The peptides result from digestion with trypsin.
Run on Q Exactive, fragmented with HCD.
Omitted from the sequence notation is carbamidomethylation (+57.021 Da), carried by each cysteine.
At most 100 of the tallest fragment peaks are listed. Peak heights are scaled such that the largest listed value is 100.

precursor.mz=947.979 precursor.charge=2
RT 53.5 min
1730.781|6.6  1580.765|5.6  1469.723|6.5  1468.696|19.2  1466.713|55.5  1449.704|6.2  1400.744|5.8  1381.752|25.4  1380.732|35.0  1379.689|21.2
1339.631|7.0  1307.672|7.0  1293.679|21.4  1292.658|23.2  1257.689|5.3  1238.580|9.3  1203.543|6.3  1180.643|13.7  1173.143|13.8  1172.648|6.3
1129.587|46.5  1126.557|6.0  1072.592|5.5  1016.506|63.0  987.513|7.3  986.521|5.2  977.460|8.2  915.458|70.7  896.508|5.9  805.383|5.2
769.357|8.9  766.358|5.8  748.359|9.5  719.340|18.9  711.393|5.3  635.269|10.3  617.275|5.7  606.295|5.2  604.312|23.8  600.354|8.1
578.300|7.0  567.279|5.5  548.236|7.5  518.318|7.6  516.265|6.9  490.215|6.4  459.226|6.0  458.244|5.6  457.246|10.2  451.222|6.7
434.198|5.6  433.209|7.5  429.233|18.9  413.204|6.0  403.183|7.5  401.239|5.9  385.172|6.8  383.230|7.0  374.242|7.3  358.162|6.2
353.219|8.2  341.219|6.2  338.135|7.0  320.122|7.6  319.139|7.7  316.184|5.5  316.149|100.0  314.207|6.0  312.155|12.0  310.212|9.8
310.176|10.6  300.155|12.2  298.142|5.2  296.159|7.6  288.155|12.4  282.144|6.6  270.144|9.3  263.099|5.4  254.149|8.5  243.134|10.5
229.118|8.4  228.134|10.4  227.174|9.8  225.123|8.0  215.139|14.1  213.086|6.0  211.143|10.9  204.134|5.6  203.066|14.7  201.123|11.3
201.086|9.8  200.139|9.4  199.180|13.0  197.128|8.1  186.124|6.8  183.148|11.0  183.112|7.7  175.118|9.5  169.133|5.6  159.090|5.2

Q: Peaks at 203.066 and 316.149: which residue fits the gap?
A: Difference 113.083, in line with leucine or isoleucine (L/I) (residue mass 113.084).

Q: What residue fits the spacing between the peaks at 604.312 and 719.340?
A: Peak-to-peak difference 115.028; matches aspartate (D), residue mass 115.027.

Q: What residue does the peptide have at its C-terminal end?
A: The residue is lysine (K).

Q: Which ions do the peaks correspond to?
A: y2 (310.18), y3 (457.25), y4 (604.31), y5 (719.34), y7 (915.46), y8 (1016.51), y9 (1129.59), y10 (1292.66), y11 (1379.69), y12 (1466.71), b2 (203.07), b3 (316.15), b4 (429.23), b5 (516.27), b7 (766.36), y12-17 (1449.70), b3-18 (298.14), b7-18 (748.36), a3 (288.16), a4 (401.24), int PV-28 (169.13), int IS-18 (183.11), int PV (197.13), int LI-28 (199.18), int IS (201.12), int IT (215.14), int LI (227.17), int DL (229.12), int PVD (312.16), int LIS (314.21), int SSY-18 (320.12), int SSY (338.14), int TPVD (413.20), int PVDF (459.23), int PVDFF (606.30), int PVDFFY (769.36)

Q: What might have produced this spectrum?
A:
- SDLISSYITPVDFFYK (0.99)

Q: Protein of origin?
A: Sulfite oxidase (LOC104232992, A0A1U7X1B1, Nicotiana sylvestris), residues 35 to 50; it is shared, with other genes numbering 3.

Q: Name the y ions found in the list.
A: y2, y3, y4, y5, y7, y8, y9, y10, y11 and y12.